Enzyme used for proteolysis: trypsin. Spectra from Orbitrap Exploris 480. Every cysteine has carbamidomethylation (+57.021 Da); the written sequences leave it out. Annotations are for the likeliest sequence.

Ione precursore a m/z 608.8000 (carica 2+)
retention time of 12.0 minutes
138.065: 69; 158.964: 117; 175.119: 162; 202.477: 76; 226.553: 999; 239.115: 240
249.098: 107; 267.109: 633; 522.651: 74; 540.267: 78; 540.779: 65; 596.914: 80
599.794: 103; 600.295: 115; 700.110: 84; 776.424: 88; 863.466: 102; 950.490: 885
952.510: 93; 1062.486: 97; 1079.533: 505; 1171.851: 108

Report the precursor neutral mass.
A neutral mass of 1215.585 Da follows from (m/z − 1.00728) × 2.

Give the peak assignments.
175.12,y1 +R
776.42,y6
863.47,y7 +S
950.49,y8 +S
1079.53,y9 +E
540.27,y9^2+
267.11,b2 +HE
249.10,b2-H2O
239.12,a2
599.79,precursor-H2O^2+
600.30,precursor-NH3^2+

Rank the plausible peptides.
HESSSEKKER
Certainty: 99%